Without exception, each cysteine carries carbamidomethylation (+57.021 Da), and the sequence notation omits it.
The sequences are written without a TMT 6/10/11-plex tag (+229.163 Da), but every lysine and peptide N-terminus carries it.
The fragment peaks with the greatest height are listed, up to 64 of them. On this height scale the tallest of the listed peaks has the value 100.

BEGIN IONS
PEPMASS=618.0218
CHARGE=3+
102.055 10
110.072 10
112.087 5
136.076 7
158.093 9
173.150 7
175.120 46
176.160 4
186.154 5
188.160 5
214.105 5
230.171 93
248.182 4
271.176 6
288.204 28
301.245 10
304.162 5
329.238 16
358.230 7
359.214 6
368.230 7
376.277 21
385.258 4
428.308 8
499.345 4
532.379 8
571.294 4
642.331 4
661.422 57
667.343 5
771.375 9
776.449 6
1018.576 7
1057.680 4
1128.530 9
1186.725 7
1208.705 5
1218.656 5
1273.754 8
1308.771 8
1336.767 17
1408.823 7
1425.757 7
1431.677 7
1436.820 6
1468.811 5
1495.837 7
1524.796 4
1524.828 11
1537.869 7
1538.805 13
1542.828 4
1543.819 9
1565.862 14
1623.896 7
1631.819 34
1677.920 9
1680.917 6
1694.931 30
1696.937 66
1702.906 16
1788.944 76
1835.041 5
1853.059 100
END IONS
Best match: QYSKGVSQMPLR, probability 99%
Modified residues: only the fixed ones; Molecular formula: C76[13C]8H140N20[15N]2O22S; Matched intensity: 25%; Bonds covered: 6 of 11; From protein: Bifunctional purine biosynthesis protein ATIC (ATIC, P31939); Protein's organism: Homo sapiens; Observed mass: 1851.044 Da
Explained peaks: 112.087 -> imm(R-NH3), 136.076 -> imm(Y), 158.093 -> y1-NH3, 175.120 -> y1, 230.171 -> intact tag, 271.176 -> y2-NH3, 288.204 -> y2, 358.230 -> b1, 368.230 -> y3-NH3, 385.258 -> y3, 1208.705 -> b7, 1308.771 -> a8, 1336.767 -> b8

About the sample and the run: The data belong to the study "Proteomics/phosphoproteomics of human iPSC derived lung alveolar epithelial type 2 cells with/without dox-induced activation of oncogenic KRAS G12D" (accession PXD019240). The biological source of the sample is Homo sapiens. Conditions of this sample: strain: iPSC line with NKX2-1 GFP and SFTPC tdTomato reporters; material: iPSC-derived alveolar epithelial type 2 cells; genotype: doxycycline-inducible KRAS G12D in AAVS1; extract: whole proteome; tmt mix: doxycycline vs vehicle. The proteins had been digested by trypsin. Data were collected on Q Exactive HF-X. Fragment m/z values are singly charged equivalents where a charge could be assigned, and as recorded otherwise.